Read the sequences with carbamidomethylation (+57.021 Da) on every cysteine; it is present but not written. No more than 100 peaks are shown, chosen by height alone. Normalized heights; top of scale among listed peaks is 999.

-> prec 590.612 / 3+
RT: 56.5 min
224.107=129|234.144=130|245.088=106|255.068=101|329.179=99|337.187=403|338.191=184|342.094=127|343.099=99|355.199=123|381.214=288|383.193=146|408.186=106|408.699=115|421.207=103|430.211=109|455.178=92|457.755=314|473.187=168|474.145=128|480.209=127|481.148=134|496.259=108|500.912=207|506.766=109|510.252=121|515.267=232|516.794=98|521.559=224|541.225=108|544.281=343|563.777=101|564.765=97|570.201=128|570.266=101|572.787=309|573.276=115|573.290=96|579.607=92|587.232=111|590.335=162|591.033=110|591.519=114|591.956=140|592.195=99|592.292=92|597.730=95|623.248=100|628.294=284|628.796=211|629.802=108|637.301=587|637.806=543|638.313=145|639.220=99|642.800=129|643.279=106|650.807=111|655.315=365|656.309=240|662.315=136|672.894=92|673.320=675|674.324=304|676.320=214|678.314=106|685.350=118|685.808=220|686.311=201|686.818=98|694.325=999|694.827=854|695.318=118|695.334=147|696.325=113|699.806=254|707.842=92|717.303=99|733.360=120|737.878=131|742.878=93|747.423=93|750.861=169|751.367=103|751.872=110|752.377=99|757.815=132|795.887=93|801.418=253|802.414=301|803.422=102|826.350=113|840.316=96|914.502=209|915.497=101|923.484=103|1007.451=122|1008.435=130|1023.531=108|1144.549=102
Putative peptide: [Glu->pyro-Glu]-EGTLNEDDLKEYFSK
Confidence in the match: low, 50%
Runners-up: [Glu->pyro-Glu]-EGTINEDDLKEYFSK (very low, 20%)
These differ only by I and L, which have the same mass.
Measured neutral mass: 1768.814 Da
Peak identities for the leading candidate:
* 234.14 = y2+
* 381.21 = y3+
* 544.28 = y4+
* 673.32 = y5+
* 801.42 = y6+
* 914.50 = y7+
* 457.76 = y7++
* 515.27 = y8++
* 1144.55 = y9+
* 572.79 = y9++
* 637.30 = y10++
* 694.33 = y11++
* 750.86 = y12++
* 500.91 = y12+++
* 383.19 = b4+
* 695.32 = b12++
* 655.32 = y5-H2O+
* 563.78 = y9-H2O++
* 628.29 = y10-H2O++
* 685.81 = y11-NH3++
* 480.21 = b5-NH3+
* 355.20 = a4+
* 421.21 = int. KEY
* 473.19 = int. EDDL
* 474.15 = int. NEDD
* 573.29 = y9++ isotope
* 628.80 = y10-H2O++ isotope
* 637.81 = y10++ isotope
* 638.31 = y10++ 2nd isotope
* 674.32 = y5+ isotope
* 686.31 = y11-NH3++ isotope
* 686.82 = y11-NH3++ 2nd isotope
* 694.83 = y11++ isotope
* 695.33 = y11++ 2nd isotope
* 751.37 = y12++ isotope
* 751.87 = y12++ 2nd isotope
* 752.38 = y12++ 3rd isotope

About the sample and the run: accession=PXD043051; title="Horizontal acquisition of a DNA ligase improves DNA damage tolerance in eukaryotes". Material from Adineta vaga was analysed. enzyme=trypsin. The mass spectrometer was timsTOF Pro.